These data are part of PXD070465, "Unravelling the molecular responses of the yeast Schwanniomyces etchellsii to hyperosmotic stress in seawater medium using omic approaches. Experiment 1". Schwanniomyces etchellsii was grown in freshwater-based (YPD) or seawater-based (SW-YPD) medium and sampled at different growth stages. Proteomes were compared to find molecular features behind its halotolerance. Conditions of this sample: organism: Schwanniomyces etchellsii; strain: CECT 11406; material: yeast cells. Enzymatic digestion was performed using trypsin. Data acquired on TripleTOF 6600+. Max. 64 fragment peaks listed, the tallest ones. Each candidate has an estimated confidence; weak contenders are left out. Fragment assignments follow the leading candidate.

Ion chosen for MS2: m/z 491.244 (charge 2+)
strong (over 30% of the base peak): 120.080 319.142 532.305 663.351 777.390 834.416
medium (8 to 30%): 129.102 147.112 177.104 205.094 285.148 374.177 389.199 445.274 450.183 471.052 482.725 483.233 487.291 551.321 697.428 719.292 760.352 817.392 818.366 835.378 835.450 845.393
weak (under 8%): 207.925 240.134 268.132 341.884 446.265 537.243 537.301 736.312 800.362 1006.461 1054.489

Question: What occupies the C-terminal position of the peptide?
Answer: K = lysine.

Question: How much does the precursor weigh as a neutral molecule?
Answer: Taking the proton mass 1.00728 off the m/z and then multiplying by 2 gives 980.473 Da.

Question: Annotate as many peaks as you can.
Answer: 147.112 (y1 +K), 445.274 (y4 +AQV), 532.305 (y5 +S), 663.351 (y6 +M), 777.390 (y7 +N), 389.199 (y7^2), 834.416 (y8 +G), 205.094 (b2 +FG), 319.142 (b3 +N), 450.183 (b4 +M), 736.312 (b7 +SAQ), 835.378 (b8 +V), 129.102 (y1-H2O), 760.352 (y7-NH3), 817.392 (y8-NH3), 719.292 (b7-NH3), 818.366 (b8-NH3), 177.104 (a2), 482.725 (precursor-NH3^2), 120.080 (imm. F)

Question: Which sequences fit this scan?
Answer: FGNMSAQVK [confident]

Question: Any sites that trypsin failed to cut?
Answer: Count: 0.

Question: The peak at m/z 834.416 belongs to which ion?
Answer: Ion: y8. m/z: 834.416. Corresponds to the last 8 residues (GNMSAQVK), charge 1+.